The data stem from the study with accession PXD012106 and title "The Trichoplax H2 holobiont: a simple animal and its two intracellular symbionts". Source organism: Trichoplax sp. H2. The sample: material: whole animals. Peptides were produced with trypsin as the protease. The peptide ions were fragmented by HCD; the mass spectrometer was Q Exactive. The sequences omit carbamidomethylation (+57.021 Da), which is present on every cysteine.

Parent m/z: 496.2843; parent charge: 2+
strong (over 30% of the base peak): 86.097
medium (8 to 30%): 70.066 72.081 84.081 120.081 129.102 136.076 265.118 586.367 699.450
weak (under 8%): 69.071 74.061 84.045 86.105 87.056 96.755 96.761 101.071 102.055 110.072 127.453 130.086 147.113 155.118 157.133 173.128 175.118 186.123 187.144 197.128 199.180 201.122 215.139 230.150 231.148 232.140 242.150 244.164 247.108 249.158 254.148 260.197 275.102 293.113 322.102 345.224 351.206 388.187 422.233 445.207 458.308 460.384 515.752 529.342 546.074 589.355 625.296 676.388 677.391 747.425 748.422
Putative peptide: EYLGAILGR
Estimated confidence: 0.99
Modifications: none | Explained intensity: 53% | Backbone bonds with an ion: 7 of 8 | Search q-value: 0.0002 | Measured neutral mass: 990.554 Da
Interpreted peaks:
m/z 84.045: Imm-E-H2O
m/z 86.097: Imm-L/I
m/z 102.055: a1+
m/z 136.076: Imm-Y
m/z 175.118: y1+
m/z 232.140: y2+
m/z 242.150: int LGA
m/z 265.118: a2+
m/z 275.102: b2-H2O+
m/z 293.113: b2+
m/z 345.224: y3+
m/z 388.187: b3-H2O+
m/z 445.207: b4-H2O+
m/z 458.308: y4+
m/z 529.342: y5+
m/z 586.367: y6+
m/z 699.450: y7+
Likely interfering peptide: KYDAFIASESLIK (3+, m/z 495.60): y1+ 147.113, y2+ 260.197, y5+ 589.355, b5+ 625.296, y6+ 676.388, y7+ 747.425